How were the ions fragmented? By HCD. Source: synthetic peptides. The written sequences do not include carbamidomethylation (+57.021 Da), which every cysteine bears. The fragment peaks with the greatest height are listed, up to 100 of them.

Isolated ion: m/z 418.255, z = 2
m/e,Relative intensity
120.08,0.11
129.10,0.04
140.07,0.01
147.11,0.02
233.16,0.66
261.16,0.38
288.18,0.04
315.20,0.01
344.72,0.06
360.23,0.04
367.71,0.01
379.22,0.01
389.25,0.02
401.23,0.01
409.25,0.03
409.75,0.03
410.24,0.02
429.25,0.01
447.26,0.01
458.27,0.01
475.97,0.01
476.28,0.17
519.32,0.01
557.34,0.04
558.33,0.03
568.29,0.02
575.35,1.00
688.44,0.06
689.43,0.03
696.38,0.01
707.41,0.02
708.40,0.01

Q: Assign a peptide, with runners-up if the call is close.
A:
- FIVSKNK	very strong

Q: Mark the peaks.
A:
y(1) +K: 147.11
y(3) +KN: 389.25
y(4) +S: 476.28
y(6) +IV: 688.44
y(6)²⁺: 344.72
b(2) +FI: 261.16
b(3) +V: 360.23
b(4) +S: 447.26
b(5) +K: 575.35
b(5)²⁺: 288.18
y(1)-H2O: 129.10
y(4)-H2O: 458.27
b(4)-H2O: 429.25
b(5)-H2O: 557.34
b(5)-NH3: 558.33
a(2): 233.16
prec-H2O²⁺: 409.25
internal-VSK: 315.20
imm. F: 120.08